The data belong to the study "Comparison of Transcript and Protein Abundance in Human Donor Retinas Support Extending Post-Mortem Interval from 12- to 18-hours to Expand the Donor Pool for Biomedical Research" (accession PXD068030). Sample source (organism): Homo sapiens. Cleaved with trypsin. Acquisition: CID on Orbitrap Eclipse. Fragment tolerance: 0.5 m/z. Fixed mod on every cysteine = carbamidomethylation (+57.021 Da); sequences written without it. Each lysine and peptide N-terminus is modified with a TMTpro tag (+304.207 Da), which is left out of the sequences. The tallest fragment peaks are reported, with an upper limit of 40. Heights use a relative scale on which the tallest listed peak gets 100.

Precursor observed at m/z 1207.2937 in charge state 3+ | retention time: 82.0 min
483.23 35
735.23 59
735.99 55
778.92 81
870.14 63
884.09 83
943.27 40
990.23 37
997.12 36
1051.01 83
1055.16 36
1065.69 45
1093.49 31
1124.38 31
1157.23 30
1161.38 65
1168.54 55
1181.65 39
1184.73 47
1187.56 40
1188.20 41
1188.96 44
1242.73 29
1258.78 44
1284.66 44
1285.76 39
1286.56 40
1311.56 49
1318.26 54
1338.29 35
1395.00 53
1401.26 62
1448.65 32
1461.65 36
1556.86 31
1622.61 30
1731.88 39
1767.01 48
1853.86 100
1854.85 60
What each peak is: 1284.66 y12; 1853.86 y17; 483.23 b3^2 +KLD; 1242.73 b5 +NY; 1556.86 b8 +LNS; 778.92 b8^2; 1767.01 b10 +PL; 884.09 b10^2; 990.23 b12^2 +PD; 1168.54 b15^2 +EID; 1854.85 y17 iso1
Shortlist:
- KLDNYLNSPLPDEIDAYSTEDVTVSGR: 0.90
Mods: only the fixed ones
Chemical formula: C146[13C]14H253N35[15N]4O55
Error: +1.2 ppm
Matched intensity: 32%
Bonds covered: 6 of 26
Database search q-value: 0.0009
Measured neutral mass: 3618.859 Da